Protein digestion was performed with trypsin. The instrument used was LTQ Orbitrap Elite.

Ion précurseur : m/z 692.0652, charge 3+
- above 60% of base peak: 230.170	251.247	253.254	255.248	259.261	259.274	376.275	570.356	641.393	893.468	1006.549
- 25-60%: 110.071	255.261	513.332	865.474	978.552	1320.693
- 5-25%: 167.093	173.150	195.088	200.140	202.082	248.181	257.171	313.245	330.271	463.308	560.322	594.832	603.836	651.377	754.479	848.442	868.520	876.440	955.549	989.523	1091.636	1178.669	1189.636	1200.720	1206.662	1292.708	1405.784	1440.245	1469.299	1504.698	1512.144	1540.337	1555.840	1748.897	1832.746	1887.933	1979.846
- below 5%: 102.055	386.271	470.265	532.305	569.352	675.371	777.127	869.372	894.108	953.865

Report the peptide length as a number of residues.
14 amino acid residues.

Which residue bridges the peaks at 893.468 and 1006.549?
A residue mass of 113.084, that of leucine or isoleucine (L/I), matches the observed gap of 113.081.

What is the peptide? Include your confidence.
- [TMT6plex]-RYTNELISNIAGHK[TMT6plex] [99%]

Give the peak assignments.
m/z 102.06: E immonium
m/z 110.07: H immonium
m/z 167.09: int. GH-CO
m/z 195.09: int. GH
m/z 202.08: int. SN
m/z 230.17: cleaved tag
m/z 257.17: y2^2
m/z 376.28: y1
m/z 386.27: b1
m/z 513.33: y2
m/z 532.31: b2-NH3
m/z 560.32: b7^2
m/z 570.36: y3
m/z 594.83: b8-H2O^2
m/z 603.84: b8^2
m/z 641.39: y4
m/z 754.48: y5
m/z 865.47: a5
m/z 868.52: y6
m/z 876.44: b5-NH3
m/z 893.47: b5
m/z 955.55: y7
m/z 978.55: a6
m/z 989.52: b6-NH3
m/z 1006.55: b6
m/z 1178.67: a8
m/z 1189.64: b8-NH3
m/z 1206.66: b8

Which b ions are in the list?
b1, b5, b6, b7 and b8.

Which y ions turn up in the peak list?
y1, y2, y3, y4, y5, y6 and y7.